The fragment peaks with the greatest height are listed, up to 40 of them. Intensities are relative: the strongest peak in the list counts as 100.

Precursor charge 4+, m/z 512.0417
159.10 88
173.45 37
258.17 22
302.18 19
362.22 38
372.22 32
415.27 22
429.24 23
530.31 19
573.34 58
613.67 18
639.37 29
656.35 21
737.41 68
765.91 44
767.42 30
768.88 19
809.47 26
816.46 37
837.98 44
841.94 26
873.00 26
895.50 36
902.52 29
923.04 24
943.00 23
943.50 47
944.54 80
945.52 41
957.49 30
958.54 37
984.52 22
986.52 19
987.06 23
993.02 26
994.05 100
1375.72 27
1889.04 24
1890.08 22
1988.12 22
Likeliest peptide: GGIGLTGRPPSGIRPPSGNVR (prob. 90%)
Modified residues: none
Elemental formula: C87H149N31O26
Calculated mass: 2044.1290 Da
Precursor mass error: +4.2 ppm
Bond coverage: 8 of 20
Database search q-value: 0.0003
Organism: Mus musculus
Measured neutral mass: 2044.138 Da
Order not fixed by the main ion series: G1-G4, R8-S17
Peak identities:
159.10 88 z1
173.45 37 ?
258.17 22 z2
302.18 19 c4
362.22 38 ?
372.22 32 z3
415.27 22 c5
429.24 23 z4
530.31 19 ?
573.34 58 c7
613.67 18 ?
639.37 29 ?
656.35 21 ?
737.41 68 z14^2
765.91 44 z15^2
767.42 30 ?
768.88 19 ?
809.47 26 c17^2
816.46 37 z16^2
837.98 44 c18^2
841.94 26 ?
873.00 26 z17^2
895.50 36 ?
902.52 29 ?
923.04 24 ?
943.00 23 ?
943.50 47 ?
944.54 80 c20^2
945.52 41 ?
957.49 30 ?
958.54 37 ?
984.52 22 ?
986.52 19 ?
987.06 23 ?
993.02 26 ?
994.05 100 ?
1375.72 27 ?
1889.04 24 ?
1890.08 22 ?
1988.12 22 y20

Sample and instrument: The sample was obtained from Mus musculus. Sample conditions: run type: fraction series; strain: C57BL/6; material: cerebellum; extract: synaptosome fraction; treatment: DSSO cross-linking; fraction: SCX fraction 19. The peptides result from digestion with trypsin. The spectra come from LTQ Orbitrap Elite, and fragmentation was by ETD.